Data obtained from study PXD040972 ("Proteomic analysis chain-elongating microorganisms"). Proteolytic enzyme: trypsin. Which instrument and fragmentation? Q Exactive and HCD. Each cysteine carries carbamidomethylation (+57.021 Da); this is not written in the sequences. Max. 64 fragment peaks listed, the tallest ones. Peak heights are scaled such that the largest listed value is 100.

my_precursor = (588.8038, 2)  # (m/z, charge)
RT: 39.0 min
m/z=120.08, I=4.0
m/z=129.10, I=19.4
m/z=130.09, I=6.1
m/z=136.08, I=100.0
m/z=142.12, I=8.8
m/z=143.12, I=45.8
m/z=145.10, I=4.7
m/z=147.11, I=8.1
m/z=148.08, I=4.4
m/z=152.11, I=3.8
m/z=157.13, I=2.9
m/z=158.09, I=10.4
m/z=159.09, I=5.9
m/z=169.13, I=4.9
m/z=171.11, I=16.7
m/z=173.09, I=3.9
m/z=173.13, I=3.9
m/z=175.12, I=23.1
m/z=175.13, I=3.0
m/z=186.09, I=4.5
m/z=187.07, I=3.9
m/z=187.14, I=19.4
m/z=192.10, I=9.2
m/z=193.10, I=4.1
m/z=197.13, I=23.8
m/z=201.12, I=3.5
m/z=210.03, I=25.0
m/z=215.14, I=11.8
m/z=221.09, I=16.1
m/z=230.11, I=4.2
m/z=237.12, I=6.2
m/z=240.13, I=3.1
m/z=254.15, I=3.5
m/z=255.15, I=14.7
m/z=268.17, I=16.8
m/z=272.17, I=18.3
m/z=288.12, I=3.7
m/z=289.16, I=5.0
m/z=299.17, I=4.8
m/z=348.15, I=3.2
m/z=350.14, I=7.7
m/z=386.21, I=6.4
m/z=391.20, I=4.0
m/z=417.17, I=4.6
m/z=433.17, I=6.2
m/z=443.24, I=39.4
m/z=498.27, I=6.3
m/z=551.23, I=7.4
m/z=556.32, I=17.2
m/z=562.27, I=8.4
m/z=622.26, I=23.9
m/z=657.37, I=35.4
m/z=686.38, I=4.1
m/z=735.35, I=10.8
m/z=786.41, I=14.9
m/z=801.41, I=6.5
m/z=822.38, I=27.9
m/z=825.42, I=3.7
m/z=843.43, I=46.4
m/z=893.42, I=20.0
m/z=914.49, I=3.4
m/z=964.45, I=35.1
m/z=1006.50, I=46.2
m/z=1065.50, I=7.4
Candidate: AVYGETIGNPR
Estimated probability: 0.99
Could also be: none
Modifications: none
Elemental formula: C51H81N15O17
Calculated monoisotopic mass: 1175.5935 Da
Error: -0.4 ppm
Intensity explained: 61%
Precursor neutral mass: 1175.593 Da
Residues whose order the peaks leave open: A1-V2
Fragment ions:
Y immonium 136.08
a2 143.12
y1-NH3 158.09
b2 171.11
y1 175.12
internal-GE 187.07
internal-TI-CO 187.14
internal-YG-CO 193.10
internal-TI-H2O 197.13
internal-TI 215.14
internal-YG 221.09
y2-NH3 255.15
y2 272.17
internal-GET 288.12
internal-YGE 350.14
y3 386.21
b4 391.20
y4 443.24
y5 556.32
y6 657.37
y7 786.41
y8-H2O 825.42
y8 843.43
y9 1006.50